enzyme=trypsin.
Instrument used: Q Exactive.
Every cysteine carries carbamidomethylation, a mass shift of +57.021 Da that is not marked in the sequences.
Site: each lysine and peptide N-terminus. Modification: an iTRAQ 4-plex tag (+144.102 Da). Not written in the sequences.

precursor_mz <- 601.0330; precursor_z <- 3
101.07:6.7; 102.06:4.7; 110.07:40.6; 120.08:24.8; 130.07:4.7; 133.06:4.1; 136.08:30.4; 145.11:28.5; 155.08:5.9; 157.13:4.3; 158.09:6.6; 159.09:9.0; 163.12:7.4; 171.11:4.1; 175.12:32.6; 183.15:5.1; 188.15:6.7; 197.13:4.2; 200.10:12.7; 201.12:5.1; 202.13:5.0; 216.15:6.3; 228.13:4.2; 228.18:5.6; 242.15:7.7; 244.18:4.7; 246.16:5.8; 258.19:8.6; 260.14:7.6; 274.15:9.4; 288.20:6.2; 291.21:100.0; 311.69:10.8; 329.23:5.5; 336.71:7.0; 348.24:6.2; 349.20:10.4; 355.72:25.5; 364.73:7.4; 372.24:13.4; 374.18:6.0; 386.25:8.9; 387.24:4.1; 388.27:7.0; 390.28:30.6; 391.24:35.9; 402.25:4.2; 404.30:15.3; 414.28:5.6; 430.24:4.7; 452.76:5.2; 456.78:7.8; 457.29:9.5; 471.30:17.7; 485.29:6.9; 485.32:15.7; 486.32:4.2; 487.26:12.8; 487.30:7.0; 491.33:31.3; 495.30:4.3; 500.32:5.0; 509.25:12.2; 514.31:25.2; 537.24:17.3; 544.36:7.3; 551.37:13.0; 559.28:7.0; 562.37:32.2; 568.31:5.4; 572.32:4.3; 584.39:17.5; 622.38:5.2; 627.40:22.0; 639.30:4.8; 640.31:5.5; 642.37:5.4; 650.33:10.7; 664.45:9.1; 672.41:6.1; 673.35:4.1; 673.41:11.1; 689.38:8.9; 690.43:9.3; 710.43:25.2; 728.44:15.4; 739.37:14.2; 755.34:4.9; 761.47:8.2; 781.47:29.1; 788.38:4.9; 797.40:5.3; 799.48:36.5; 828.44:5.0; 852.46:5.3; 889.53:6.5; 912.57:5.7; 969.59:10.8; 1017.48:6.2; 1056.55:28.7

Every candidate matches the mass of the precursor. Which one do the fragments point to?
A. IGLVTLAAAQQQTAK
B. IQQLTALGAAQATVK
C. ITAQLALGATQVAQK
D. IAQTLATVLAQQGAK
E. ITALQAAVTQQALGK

Option B. b and y ion matches: 2 for A, 15 for B, 5 for C, 5 for D and 5 for E.

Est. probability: 0.99
Identified fragments:
101.07 Imm-Q
145.11 tag ion
200.10 int GAA
242.15 int ALG
258.19 b1
291.21 y1
336.71 y5-H2O²⁺
386.25 b2
390.28 y2
486.32 a3
491.33 y3
514.31 b3
544.36 y4-H2O
562.37 y4
627.40 b4
672.41 y5-H2O
690.43 y5
710.43 b5-H2O
728.44 b5
761.47 y6
781.47 b6-H2O
799.48 b6
889.53 y8
912.57 b7
969.59 b8